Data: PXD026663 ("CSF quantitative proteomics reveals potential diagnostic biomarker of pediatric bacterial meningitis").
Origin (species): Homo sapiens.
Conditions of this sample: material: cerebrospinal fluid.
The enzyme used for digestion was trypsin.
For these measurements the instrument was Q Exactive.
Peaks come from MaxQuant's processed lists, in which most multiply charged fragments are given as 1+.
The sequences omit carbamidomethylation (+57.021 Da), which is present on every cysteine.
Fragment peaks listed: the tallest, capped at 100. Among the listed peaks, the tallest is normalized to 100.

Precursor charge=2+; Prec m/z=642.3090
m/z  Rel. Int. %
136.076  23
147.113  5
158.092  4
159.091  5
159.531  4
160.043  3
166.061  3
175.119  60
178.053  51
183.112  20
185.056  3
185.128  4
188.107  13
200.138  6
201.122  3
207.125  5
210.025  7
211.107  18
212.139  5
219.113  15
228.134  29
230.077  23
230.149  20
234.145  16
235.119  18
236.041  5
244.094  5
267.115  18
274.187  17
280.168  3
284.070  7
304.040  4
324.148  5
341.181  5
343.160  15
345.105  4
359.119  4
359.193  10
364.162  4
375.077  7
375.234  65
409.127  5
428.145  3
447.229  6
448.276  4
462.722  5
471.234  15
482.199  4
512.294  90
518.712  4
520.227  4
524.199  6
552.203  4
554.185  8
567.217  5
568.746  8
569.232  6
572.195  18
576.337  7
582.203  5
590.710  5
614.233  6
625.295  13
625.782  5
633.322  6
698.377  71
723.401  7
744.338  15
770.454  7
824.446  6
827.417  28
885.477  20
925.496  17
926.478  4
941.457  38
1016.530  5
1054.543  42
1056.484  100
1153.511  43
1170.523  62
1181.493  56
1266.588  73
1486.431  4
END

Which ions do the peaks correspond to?
175.119 -> y1 +R, 274.187 -> y2 +V, 375.234 -> y3 +T, 512.294 -> y4 +H, 698.377 -> y5 +W, 827.417 -> y6 +E, 941.457 -> y7 +N, 471.234 -> y7 2+, 1056.484 -> y8 +D, 1170.523 -> y9 +N, 228.134 -> b2 +LN, 343.160 -> b3 +D, 158.092 -> y1-NH3, 341.181 -> y5-NH3 2+, 462.722 -> y7-NH3 2+, 520.227 -> y8-NH3 2+, 1153.511 -> y9-NH3, 211.107 -> b2-NH3, 200.138 -> a2, 183.112 -> int. TV-H2O, 201.122 -> int. TV, 230.077 -> int. ND, 244.094 -> int. NE, 324.148 -> int. WH, 359.119 -> int. DNE, 159.091 -> imm. W

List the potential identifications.
1. LNDNEWHTVR | 99%

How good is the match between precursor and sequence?
The calculated m/z comes out at 642.3100, for an error of -1.6 ppm.

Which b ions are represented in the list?
b2 and b3.